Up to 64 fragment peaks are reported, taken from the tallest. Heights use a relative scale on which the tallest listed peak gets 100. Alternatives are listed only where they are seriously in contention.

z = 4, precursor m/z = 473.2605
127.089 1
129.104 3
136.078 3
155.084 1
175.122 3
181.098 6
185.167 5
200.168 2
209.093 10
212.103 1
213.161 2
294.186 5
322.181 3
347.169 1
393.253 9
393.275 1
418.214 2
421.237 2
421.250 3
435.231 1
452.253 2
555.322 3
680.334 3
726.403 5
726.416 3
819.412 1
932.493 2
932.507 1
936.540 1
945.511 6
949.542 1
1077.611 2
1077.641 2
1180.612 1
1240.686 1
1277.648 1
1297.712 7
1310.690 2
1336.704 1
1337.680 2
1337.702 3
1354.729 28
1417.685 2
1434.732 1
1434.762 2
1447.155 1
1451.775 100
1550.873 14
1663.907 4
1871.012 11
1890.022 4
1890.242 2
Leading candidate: EPIVPGGYKIRGSTPYR (confidence 0.99)
Molecular formula: C86H136N24O24
Error: -1.6 ppm
Explained intensity: 79%
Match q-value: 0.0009
Organism: Homo sapiens
Stretches of unproven order: E1-P2, P5-G6, I10-R11, G12-S13, P15-Y16
Marked peaks: internal PG-CO 127.089, imm(Y) 136.078, internal PG 155.084, y(1) 175.122, internal IV-CO 185.167, b(2)-H2O 209.093, internal PGG 212.103, internal IV 213.161, b(3)-H2O 322.181, y(3)-NH3 418.214, b(4)-H2O 421.250, y(3) 435.231, b(13)(3+) 452.253, y(15)(3+) 555.322, y(6) 680.334, y(13)(2+) 726.403, y(7)-NH3 819.412, y(8)-NH3 932.493, prec(2+) 945.511, y(8) 949.542, y(9) 1077.611, y(10) 1240.686, y(11) 1297.712, b(13)-H2O 1336.704, b(13)-NH3 1337.702, b(13) 1354.729, y(13)-NH3 1434.762, y(13) 1451.775, y(14) 1550.873, y(15) 1663.907, prec 1890.022

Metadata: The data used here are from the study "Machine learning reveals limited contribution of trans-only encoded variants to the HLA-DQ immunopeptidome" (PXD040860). The sample originates from Homo sapiens. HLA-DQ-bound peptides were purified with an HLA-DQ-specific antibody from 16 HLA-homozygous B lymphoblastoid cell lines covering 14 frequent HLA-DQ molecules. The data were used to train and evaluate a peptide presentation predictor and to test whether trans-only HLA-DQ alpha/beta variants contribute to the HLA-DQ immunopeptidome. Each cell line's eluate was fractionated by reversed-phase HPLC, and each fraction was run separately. Experimental condition: run type: fraction series; strain: IHW09100; material: HLA-homozygous B lymphoblastoid cells; medium: RPMI with 15% fetal bovine serum and sodium pyruvate; extract: HLA-DQ-bound peptides (SPVL3 antibody affinity eluate); fraction: RP-HPLC fraction 19. No protease was used to prepare these peptides. Run on TripleTOF 5600.